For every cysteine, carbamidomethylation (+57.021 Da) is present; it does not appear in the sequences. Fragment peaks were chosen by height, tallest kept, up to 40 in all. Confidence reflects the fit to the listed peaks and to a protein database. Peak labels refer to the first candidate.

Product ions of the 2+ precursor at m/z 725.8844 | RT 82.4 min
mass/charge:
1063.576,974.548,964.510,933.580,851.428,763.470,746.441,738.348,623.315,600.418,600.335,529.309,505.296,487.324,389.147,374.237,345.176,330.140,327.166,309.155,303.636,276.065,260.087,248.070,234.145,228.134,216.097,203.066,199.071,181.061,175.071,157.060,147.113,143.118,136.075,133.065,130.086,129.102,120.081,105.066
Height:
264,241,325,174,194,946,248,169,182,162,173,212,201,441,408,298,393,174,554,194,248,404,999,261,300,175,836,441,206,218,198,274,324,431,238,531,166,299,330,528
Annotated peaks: 147.113 (y1 +K) | 234.145 (y2 +S) | 505.296 (y5 +SAI) | 746.441 (y7 +LQ) | 974.548 (y9 +DI) | 216.097 (b2 +SQ) | 330.140 (b3 +N) | 129.102 (y1-H2O) | 130.086 (y1-NH3) | 199.071 (b2-NH3) | 120.081 (imm F)
First choice: SQNFDILQSAISK
Conf.: 0.90
Molecular formula: C63H103N17O22 | Theoretical neutral mass: 1449.7464 Da | Precursor error: +5.4 ppm | Matched intensity: 25% | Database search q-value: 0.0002 | Protein: Testis-expressed protein 10 (TEX10, Q9NXF1) | Species: Homo sapiens

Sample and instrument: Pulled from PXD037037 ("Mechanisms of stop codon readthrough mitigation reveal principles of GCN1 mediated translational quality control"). Organisms in this study: Caenorhabditis elegans and Homo sapiens. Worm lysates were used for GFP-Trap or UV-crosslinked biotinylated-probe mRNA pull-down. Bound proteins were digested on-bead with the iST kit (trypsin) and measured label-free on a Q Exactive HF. Digest: trypsin. Spectra were acquired by HCD fragmentation; the instrument was Q Exactive HF.